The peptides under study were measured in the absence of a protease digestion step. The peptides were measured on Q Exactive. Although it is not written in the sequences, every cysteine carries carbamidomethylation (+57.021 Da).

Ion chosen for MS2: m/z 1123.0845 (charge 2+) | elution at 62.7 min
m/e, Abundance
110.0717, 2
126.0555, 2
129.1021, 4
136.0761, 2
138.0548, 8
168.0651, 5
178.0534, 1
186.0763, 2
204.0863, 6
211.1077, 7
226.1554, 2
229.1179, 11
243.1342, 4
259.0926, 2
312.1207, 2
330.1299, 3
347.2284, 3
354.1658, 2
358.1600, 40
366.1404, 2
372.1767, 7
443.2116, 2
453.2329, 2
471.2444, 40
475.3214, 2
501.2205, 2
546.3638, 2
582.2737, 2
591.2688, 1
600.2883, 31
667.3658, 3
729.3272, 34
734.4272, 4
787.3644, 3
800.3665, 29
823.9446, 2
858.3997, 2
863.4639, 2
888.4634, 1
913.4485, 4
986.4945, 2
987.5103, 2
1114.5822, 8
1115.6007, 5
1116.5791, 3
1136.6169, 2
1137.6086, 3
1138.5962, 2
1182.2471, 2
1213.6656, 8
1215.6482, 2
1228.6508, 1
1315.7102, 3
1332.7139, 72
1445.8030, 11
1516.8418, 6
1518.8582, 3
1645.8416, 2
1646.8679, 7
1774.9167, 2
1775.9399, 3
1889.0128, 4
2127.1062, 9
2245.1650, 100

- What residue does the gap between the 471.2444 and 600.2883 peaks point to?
  The interval measures 129.0439 and matches glutamate (E), residue mass 129.0426.

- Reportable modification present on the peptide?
  Yes. What should be reported: acetylation on the N-terminus.

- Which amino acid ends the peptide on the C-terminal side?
  Threonine, written T.

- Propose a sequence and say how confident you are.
  (+42.01)-SVELEEALPVTTAEGMAKKVT
Estimated probability: 99%
Lower-ranked matches: -

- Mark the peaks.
  211.1077	b2-H2O
229.1179	b2
243.1342	int EL
259.0926	int EE
312.1207	int EEA-H2O
330.1299	int EEA
347.2284	y3
354.1658	int ELE-H2O
358.1600	b3
372.1767	int ELE
443.2116	int LEEA
453.2329	b4-H2O
471.2444	b4
475.3214	y4
501.2205	int ELEE
546.3638	y5
582.2737	b5-H2O
600.2883	b5
729.3272	b6
734.4272	y7
800.3665	b7
863.4639	y8
913.4485	b8
1114.5822	p-NH3^2
1315.7102	y13-NH3
1332.7139	y13
1445.8030	y14
1516.8418	y15
1774.9167	y17
2245.1650	p

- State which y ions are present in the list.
  y3, y4, y5, y7, y8, y13, y14, y15 and y17.